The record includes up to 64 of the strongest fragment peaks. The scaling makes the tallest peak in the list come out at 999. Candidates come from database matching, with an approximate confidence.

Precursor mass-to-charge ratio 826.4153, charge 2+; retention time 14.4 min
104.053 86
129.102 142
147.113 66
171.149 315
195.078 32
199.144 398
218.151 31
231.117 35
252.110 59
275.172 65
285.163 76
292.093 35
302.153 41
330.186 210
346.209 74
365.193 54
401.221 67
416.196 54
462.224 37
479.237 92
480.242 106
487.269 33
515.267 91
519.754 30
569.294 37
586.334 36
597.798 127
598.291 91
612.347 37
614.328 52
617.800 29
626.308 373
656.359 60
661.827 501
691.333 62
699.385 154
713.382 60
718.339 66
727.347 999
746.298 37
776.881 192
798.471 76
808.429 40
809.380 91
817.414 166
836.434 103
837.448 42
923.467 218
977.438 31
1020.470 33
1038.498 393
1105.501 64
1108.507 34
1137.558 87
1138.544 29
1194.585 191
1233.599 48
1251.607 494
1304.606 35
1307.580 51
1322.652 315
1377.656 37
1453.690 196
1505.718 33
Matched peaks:
727.347: y_15^2
661.827: y_14^2
1251.607: y_13
199.144: b_2
1038.498: y_10
626.308: y_13^2
1322.652: y_14
171.149: a_2
923.467: y_9
330.186: b_3
1453.690: y_15
776.881: y_16^2
1194.585: y_12
817.414: precursor-H2O^2
699.385: y_7
129.102: y_1-H2O
597.798: y_12^2
836.434: y_8
515.267: b_6
1137.558: y_11
104.053: imm(M)
346.209: y_4
401.221: b_4
718.339: y_15-H2O^2
147.113: y_1
275.172: y_3
614.328: b_7
1233.599: y_13-H2O
302.153: internal-VMA
612.347: y_6
569.294: y_11^2
1377.656: b_14
231.117: internal-VM
1505.718: b_16
487.269: a_6
218.151: y_2
519.754: y_10^2
617.800: y_13-NH3^2
Possible peptides:
* VVMAGGVDSHSH(ox)IAGAK, 0.75

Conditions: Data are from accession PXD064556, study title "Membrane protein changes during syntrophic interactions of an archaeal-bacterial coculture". Species in the dataset: Nitratidesulfovibrio vulgaris str. Hildenborough and Methanococcus maripaludis S2. Cleavage enzyme: trypsin. MS2 spectra: HCD, acquired on Orbitrap Exploris 480.